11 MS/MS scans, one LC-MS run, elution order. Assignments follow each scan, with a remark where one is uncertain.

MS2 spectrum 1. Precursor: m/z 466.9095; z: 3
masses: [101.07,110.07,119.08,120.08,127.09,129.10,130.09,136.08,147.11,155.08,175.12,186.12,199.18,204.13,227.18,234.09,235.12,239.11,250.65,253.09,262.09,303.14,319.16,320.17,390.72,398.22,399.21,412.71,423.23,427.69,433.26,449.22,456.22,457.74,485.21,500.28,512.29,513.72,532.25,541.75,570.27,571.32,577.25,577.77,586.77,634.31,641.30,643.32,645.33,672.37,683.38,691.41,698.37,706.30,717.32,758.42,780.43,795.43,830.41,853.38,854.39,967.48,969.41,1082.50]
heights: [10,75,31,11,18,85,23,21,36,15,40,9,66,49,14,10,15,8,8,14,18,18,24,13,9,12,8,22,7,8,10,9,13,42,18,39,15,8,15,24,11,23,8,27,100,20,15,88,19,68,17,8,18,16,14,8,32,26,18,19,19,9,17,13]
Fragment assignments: immonium Q (101.07) | immonium H (110.07) | y1-18 (129.10) | y1-17 (130.09) | immonium Y (136.08) | y1 (147.11) | y2-18 (186.12) | a2 (199.18) | y2 (204.13) | b2 (227.18) | internal HD (253.09) | y3 (319.16) | internal YR (320.17) | internal LYR (433.26) | y4 (456.22) | internal YRPD (532.25) | y10-18^2 (577.77) | y10^2 (586.77) | y11-18^2 (634.31) | y6 (641.30) | y11^2 (643.32) | b6 (758.42) | y8 (853.38) | y8 iso1 (854.39)
Match: ILYRPDGQHDGK - almost certain, 99%
Mods: none

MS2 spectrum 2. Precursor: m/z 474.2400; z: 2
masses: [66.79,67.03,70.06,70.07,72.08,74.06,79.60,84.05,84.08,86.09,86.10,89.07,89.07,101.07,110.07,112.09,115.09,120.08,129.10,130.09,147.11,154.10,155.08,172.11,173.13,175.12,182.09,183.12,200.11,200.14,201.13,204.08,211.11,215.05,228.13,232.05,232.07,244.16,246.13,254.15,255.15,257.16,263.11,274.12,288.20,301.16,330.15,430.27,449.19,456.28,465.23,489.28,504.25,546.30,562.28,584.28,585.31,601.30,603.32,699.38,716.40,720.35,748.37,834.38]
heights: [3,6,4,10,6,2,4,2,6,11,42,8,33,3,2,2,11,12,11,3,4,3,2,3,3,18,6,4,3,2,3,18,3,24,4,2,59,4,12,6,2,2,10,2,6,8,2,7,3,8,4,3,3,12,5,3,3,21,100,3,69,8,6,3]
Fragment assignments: y1 (175.12) | a2 (200.14) | b2-17 (211.11) | b2 (228.13) | y3 (449.19) | prec-18^2 (465.23) | y4 (562.28) | y6 (720.35) | y7 (834.38)
Match: LNSALC[Carbamidomethyl]NR - more likely than not, 75%; or QAFPNTNR - less likely, 5%
Another sequence also explains some of the peaks.

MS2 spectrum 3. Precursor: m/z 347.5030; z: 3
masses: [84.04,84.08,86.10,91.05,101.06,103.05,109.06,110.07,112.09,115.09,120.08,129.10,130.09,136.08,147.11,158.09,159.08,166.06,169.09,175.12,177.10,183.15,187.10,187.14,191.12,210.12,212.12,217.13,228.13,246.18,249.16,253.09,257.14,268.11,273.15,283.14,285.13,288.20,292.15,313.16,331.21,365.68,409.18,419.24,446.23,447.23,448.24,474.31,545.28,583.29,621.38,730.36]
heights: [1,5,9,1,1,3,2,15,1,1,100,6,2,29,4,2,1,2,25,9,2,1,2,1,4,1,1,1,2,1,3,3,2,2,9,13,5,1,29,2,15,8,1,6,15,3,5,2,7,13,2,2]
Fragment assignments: immonium H (110.07) | immonium R-17 (112.09) | immonium F (120.08) | immonium Y (136.08) | y1-17 (158.09) | y1 (175.12) | internal HD (253.09) | internal FH-28 (257.14) | a2 (283.14) | internal FH (285.13) | y5^2 (292.15) | y3 (331.21) | y6^2 (365.68) | internal HDGV (409.18) | y4 (446.23) | y5 (583.29) | y6 (730.36)
Match: FYFHDGVR - almost certain, 99%
Mods: none

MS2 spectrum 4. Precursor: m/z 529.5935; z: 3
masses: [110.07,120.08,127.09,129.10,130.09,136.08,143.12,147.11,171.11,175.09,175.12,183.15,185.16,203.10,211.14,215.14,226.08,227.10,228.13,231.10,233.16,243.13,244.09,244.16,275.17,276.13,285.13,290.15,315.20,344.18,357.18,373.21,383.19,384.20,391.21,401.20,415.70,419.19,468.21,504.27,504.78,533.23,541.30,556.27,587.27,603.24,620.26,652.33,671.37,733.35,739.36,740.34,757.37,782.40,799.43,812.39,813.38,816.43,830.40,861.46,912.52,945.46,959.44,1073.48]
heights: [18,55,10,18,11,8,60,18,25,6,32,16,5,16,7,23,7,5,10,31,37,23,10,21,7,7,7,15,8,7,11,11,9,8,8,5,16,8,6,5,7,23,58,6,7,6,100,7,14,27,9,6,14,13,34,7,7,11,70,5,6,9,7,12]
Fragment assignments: a2 (143.12) | b2 (171.11) | y1 (175.12) | internal PL-28 (183.15) | internal TE-28 (203.10) | internal PL (211.14) | internal EL-28 (215.14) | internal NE-18 (226.08) | internal EP (227.10) | internal LN (228.13) | internal TE (231.10) | internal EL (243.13) | internal NE (244.09) | a3 (244.16) | y2 (290.15) | internal TEL (344.18) | internal ELN (357.18) | b4-18 (383.19) | y7^2 (415.70) | y3 (419.19) | y4 (533.23) | y5-17 (603.24) | y5 (620.26) | y6 (733.35) | b7-18 (739.36) | b7-17 (740.34) | b7 (757.37) | y7-18 (812.39) | y7 (830.40) | y8 (959.44) | y9 (1073.48)
Match: AVTELNEPLSNEDR - almost certain, 99%
Mods: none
Probable co-eluting peptide: FLQENLAPK/2 at m/z 530.30, with y1 (147.11) | y3 (315.20) | y6 (671.37) | y7 (799.43) | b7 (816.43)

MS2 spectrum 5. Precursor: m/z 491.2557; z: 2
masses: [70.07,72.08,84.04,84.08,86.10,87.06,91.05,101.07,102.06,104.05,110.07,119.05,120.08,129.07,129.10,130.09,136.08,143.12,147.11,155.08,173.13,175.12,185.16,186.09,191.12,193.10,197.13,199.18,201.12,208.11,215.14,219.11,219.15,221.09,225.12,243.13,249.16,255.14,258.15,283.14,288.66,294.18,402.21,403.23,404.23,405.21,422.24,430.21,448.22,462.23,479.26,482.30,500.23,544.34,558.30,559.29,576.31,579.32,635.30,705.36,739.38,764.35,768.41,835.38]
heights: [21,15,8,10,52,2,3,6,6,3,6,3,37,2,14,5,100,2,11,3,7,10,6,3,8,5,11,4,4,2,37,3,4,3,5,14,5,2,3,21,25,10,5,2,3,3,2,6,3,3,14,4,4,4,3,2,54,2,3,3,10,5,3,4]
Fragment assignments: immonium P (70.07) | immonium E-18 (84.04) | immonium K-17 (84.08) | immonium L/I (86.10) | immonium Q (101.07) | a1 (102.06) | immonium F (120.08) | y1-18 (129.10) | y1-17 (130.09) | immonium Y (136.08) | y1 (147.11) | internal PG (155.08) | internal GQ (186.09) | a2 (215.14) | b2-18 (225.12) | b2 (243.13) | internal PGQ (283.14) | y5^2 (288.66) | y2 (294.18) | y3-18 (404.23) | y3-17 (405.21) | y3 (422.24) | internal PGQF (430.21) | y4-17 (462.23) | y4 (479.26) | y5-17 (559.29) | y5 (576.31) | y6 (739.38)
Match: ELYPGQFK - highly likely, 90%
Mods: none

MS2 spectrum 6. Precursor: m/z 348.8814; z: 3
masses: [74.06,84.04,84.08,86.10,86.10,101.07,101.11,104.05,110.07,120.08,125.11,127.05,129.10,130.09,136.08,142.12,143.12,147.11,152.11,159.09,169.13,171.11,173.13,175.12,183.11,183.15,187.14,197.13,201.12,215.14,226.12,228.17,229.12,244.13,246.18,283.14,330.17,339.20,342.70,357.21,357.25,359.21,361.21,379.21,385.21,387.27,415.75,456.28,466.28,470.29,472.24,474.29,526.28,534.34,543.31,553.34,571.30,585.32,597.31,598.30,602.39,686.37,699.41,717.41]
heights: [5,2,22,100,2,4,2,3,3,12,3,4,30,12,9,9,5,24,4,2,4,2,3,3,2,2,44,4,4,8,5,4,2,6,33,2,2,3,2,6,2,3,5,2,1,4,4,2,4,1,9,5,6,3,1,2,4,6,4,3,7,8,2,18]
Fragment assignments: y1^2 (74.06) | immonium K-17 (84.08) | immonium L/I (86.10) | immonium K (101.11) | y1-18 (129.10) | y1-17 (130.09) | y1 (147.11) | a2 (187.14) | b2-18 (197.13) | internal LD-28 (201.12) | b2 (215.14) | y2-18 (228.17) | internal LD (229.12) | internal DK (244.13) | y2 (246.18) | internal TLD (330.17) | internal LDK (357.21) | y6^2 (359.21) | y3 (361.21) | y7^2 (415.75) | y4-18 (456.28) | y8^2 (466.28) | internal DKLD (472.24) | y4 (474.29) | b5-18 (553.34) | y5 (602.39) | y6-18 (699.41) | y6 (717.41)
Match: LTLDKLDVK - almost certain, 99%
Mods: none

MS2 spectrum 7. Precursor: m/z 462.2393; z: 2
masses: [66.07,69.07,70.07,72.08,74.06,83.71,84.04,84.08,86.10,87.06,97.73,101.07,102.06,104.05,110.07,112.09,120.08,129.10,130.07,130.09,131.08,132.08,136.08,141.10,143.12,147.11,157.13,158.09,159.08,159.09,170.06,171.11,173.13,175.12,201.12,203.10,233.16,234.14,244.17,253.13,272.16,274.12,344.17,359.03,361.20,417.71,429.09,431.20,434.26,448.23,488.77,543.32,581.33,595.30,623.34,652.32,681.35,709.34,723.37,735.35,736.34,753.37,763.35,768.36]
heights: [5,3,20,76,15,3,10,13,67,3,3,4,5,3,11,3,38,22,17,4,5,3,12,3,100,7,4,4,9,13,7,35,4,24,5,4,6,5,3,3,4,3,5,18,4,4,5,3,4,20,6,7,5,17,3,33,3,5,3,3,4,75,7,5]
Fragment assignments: immonium V (72.08) | immonium T (74.06) | immonium R-17 (112.09) | immonium F (120.08) | internal TG-28 (131.08) | a2 (143.12) | y1-17 (158.09) | internal TG (159.08) | immonium W (159.09) | b2 (171.11) | internal VT-28 (173.13) | y1 (175.12) | internal VT (201.12) | a3 (244.17) | b3 (272.16) | internal SW (274.12) | y2-17 (344.17) | y2 (361.20) | y7-18^2 (417.71) | y3-17 (431.20) | y3 (448.23) | y4 (595.30) | y5 (652.32) | y6-18 (735.35) | y6-17 (736.34) | y6 (753.37)
Match: AVTGFSWR - almost certain, 99%
Mods: none

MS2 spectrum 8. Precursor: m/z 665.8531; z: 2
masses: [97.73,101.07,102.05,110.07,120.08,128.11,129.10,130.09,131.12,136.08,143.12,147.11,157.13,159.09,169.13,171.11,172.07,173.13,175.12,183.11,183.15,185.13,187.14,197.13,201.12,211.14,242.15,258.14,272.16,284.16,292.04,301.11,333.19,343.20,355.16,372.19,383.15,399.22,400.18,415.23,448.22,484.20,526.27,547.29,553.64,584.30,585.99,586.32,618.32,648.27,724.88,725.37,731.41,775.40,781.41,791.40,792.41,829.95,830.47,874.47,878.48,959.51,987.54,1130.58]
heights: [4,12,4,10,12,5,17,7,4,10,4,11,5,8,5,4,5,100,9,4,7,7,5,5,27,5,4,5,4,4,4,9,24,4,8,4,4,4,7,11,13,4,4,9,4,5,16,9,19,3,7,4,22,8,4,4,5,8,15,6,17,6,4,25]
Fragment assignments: immonium E (102.05) | y1-18 (129.10) | y1-17 (130.09) | internal AV-28 (143.12) | y1 (147.11) | internal IA-28 (157.13) | immonium W (159.09) | internal AV (171.11) | internal GN (172.07) | a2 (173.13) | b2-18 (183.11) | internal IA (185.13) | b2 (201.12) | b3 (258.14) | internal GNE (301.11) | y2 (333.19) | b4-17 (355.16) | b4 (372.19) | internal IAVD (399.22) | internal VGNE (400.18) | y3 (448.22) | b5-17 (484.20) | y4 (547.29) | y5 (618.32) | y6 (731.41) | y7 (830.47) | y8 (959.51) | y10 (1130.58)
Match: TVGNEVIAVDWK - almost certain, 99%
Mods: none

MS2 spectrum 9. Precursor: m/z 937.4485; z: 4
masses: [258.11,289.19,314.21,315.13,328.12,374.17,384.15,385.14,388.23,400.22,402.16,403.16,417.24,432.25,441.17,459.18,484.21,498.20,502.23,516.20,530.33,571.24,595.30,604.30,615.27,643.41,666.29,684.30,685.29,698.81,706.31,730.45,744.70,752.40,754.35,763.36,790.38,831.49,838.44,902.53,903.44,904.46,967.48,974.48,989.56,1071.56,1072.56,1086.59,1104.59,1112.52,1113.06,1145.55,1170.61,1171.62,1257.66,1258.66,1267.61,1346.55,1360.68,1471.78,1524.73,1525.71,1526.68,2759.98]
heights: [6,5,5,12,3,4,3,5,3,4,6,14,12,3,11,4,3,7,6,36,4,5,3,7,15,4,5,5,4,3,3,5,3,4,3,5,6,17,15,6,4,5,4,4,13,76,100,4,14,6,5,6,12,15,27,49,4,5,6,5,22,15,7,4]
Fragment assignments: y3 (289.19) | b4 (400.22) | y4 (417.24) | y5 (530.33) | y6 (643.41) | y7 (730.45) | b15-17^2 (754.35) | y8 (831.49) | b8 (838.44) | y9 (902.53) | y10 (989.56) | y11-18 (1086.59) | y11 (1104.59) | b12 (1267.61) | b15 (1524.73)
Match: ASQLSTHLPTC[Carbamidomethyl]AEGAPIGSGSSDSSMLDSATSLIQAAK - highly likely, 90%
Mods: carbamidomethylation on C11

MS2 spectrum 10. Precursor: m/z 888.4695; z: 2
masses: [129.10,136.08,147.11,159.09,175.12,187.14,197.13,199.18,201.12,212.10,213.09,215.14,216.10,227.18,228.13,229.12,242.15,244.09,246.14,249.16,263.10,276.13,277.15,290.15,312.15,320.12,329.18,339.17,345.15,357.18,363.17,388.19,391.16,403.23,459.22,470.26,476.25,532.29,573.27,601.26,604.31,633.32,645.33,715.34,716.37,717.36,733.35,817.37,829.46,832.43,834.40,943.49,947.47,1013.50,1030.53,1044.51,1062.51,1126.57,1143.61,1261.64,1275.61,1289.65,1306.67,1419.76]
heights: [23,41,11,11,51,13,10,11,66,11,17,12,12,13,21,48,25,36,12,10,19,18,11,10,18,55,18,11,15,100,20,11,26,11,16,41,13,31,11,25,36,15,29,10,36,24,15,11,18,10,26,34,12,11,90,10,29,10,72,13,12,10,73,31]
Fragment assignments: immonium Y (136.08) | y1 (175.12) | a2 (201.12) | internal NL (228.13) | b2 (229.12) | internal LQ (242.15) | internal LY-28 (249.16) | internal LY (277.15) | y2 (290.15) | a3 (329.18) | b3-18 (339.17) | b3 (357.18) | y3 (403.23) | b4 (470.26) | b5 (633.32) | y5 (645.33) | y6 (716.37) | y7 (829.46) | y8 (943.49) | y9-17 (1013.50) | y9 (1030.53) | y10 (1143.61) | y11-17 (1289.65) | y11 (1306.67) | y12 (1419.76)
Match: DLQLYLSNLANQIDR - almost certain, 99%
Mods: none

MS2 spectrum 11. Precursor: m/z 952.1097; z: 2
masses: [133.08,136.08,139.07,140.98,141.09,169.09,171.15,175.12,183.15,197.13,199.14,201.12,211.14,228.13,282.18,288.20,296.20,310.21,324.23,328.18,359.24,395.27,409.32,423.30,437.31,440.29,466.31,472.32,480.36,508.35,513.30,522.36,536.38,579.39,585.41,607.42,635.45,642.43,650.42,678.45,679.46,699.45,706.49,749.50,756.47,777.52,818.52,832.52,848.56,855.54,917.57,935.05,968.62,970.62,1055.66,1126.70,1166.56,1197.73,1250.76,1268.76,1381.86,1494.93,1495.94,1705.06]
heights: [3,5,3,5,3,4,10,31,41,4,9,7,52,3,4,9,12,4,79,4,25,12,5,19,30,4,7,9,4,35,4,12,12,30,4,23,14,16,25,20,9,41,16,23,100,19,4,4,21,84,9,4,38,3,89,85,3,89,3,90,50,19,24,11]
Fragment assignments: a2 (171.15) | y1 (175.12) | internal PI-28 (183.15) | internal VP (197.13) | b2 (199.14) | internal SL (201.12) | internal PI (211.14) | internal GGL (228.13) | y2 (288.20) | b3 (296.20) | internal VPI (310.21) | internal PIL (324.23) | y3 (359.24) | internal VPIL (423.30) | internal PILL (437.31) | y4 (472.32) | internal PILLA (508.35) | b5 (522.36) | internal PILLAA (579.39) | y5 (585.41) | b6 (635.45) | y6 (642.43) | y7 (699.45) | b7 (706.49) | y8 (756.47) | b8 (777.52) | b9 (848.56) | y9 (855.54) | b10-18 (917.57) | y10 (968.62) | y11 (1055.66) | y12 (1126.70) | y13 (1197.73) | y14-18 (1250.76) | y14 (1268.76) | y15 (1381.86) | y16 (1494.93) | y16 iso1 (1495.94) | y18 (1705.06)
Match: VVPILLAAASLVGGGLIALR - almost certain, 99%
Mods: none

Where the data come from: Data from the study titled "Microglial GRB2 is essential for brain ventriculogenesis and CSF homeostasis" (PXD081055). The sample derives from Mus musculus. The digesting enzyme was trypsin. Instrument: Q Exactive Plus, HCD.